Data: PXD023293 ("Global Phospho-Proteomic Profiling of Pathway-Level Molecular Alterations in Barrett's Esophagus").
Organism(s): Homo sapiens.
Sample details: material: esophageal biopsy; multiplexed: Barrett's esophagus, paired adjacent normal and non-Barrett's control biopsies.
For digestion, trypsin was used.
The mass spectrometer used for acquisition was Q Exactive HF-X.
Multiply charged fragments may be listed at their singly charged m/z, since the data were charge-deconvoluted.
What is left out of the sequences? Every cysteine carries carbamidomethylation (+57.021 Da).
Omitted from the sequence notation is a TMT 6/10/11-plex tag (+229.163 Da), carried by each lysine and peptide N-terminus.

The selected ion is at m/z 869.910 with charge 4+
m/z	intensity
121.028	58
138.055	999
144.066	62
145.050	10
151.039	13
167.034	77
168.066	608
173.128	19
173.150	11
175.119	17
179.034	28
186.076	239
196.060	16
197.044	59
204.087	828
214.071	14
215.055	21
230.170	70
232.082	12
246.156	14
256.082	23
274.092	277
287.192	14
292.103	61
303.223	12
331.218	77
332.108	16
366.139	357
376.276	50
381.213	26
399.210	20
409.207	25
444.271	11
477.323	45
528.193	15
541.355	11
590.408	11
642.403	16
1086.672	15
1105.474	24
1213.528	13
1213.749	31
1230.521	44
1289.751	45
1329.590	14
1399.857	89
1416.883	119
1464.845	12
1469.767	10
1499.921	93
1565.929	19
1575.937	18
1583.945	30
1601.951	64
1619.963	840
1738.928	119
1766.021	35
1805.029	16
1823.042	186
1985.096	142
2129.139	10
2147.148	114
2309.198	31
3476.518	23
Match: TPLTAN(+2059.73)ITK (90%)
Molecular formula: C137[13C]8H244N18[15N]2O75
Calculated monoisotopic mass: 3475.6103 Da
Bond coverage: 6 of 8
Assignments: HexNAc fragment oxonium = 138.06 | Y1 = 1619.96 | HexNAc oxonium = 204.09 | HexNAc-2H2O oxonium = 168.07 | HexHexNAc oxonium = 366.14 | NeuAc-H2O oxonium = 274.09 | HexNAc-H2O oxonium = 186.08 | Y2 = 1823.04 | Y3 = 1985.10 | Y0 = 1416.88 | Y4 = 2147.15 | b1 = 331.22 | intact tag = 230.17 | HexNAc fragment oxonium = 144.07 | NeuAc oxonium = 292.10 | y1 = 376.28 | y2 = 477.32 | Y1+Fuc = 1766.02 | Y5 = 2309.20 | b4 = 642.40 | Hex2HexNAc oxonium = 528.19 | y8 = 1086.67 | y3-17^2 = 287.19 | a1 = 303.22 | y3 = 590.41 | b3 = 541.36